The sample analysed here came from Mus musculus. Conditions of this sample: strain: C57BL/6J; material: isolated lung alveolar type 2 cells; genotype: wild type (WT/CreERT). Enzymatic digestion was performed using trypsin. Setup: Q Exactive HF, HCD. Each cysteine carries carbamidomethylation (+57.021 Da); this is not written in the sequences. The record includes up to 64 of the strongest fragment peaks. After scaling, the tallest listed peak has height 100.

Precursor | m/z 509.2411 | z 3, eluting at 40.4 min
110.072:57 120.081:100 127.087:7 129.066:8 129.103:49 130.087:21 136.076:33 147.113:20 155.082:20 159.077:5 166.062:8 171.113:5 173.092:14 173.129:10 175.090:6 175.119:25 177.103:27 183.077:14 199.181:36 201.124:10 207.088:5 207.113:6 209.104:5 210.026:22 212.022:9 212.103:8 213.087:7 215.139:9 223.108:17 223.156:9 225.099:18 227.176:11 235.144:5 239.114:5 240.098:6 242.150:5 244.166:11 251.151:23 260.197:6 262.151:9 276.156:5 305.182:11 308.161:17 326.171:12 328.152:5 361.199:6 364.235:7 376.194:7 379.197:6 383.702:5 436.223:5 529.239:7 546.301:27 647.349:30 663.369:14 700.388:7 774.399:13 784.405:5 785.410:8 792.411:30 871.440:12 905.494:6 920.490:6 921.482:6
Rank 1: EAGFSYSHTGLSNR 90%
Chemical formula: C65H96N20O23
Precursor mass error: +3.8 ppm
Matched intensity: 37%
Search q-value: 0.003
Source protein: Phosphatidylinositol 4,5-bisphosphate 3-kinase catalytic subunit alpha isoform (Pik3ca, P42337)
Measured neutral mass: 1524.701 Da
Order taken from the database: E1-Y6, G10-L11, S12-N13
Annotated peaks: 175.119 is y1, 376.194 is y3, 546.301 is y5, 647.349 is y6, 784.405 is y7, 871.440 is y8, 436.223 is y8(2+), 383.702 is y7-18(2+), 183.077 is b2-18, 240.098 is b3-18, 173.092 is a2, 110.072 is imm. H, 120.081 is imm. F, 136.076 is imm. Y